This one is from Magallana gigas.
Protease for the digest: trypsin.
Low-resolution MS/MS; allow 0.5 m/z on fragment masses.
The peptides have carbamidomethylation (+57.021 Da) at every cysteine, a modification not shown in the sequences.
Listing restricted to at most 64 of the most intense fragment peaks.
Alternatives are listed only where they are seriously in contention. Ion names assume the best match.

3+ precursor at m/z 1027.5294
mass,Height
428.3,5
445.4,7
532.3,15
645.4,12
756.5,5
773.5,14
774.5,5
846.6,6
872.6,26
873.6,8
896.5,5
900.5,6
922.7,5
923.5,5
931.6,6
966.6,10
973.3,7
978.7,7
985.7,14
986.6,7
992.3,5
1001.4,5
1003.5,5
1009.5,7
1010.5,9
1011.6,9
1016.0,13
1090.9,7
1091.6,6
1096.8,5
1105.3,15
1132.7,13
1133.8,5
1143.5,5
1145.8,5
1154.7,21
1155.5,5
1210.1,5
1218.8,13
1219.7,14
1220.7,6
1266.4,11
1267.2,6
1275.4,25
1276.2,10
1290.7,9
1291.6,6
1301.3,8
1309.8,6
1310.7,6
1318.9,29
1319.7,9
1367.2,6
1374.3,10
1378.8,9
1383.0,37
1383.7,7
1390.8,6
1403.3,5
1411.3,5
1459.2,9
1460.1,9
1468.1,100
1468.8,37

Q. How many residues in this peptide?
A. The peptide is 28 residues long.

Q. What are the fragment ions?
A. 445.4 = y4 | 532.3 = y5 +S | 645.4 = y6 +I | 773.5 = y7 +Q | 872.6 = y8 +V | 985.7 = y9 +I | 1132.7 = y10 +F | 1219.7 = y11 +S | 1290.7 = y12 +A | 1220.7 = b10 | 1390.8 = b12 +AV | 1105.3 = b20++ | 1154.7 = b21++ +V | 1218.8 = b22++ +Q | 1275.4 = b23++ +I | 1318.9 = b24++ +S | 1411.3 = b26++ +QG | 1468.1 = b27++ +L | 756.5 = y7-NH3 | 1266.4 = b23-H2O++ | 1309.8 = b24-H2O++ | 1383.0 = y25++ or b25++ | 774.5 = y7 isotope | 873.6 = y8 isotope | 986.6 = y9 isotope | 1133.8 = y10 isotope

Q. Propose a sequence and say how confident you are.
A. {"NSDMFWKPTIAVEGDVASFIVQISQGLK": 0.99}

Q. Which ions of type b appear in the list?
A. b10, b12, b20, b21, b22, b23, b24, b26 and b27.

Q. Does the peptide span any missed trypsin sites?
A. Count: 0.

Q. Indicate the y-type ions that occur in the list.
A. y4, y5, y6, y7, y8, y9, y10, y11 and y12.

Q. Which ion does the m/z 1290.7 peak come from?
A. That's y12 at m/z 1290.7, in other words the last 12 residues (ASFIVQISQGLK), charge 1+.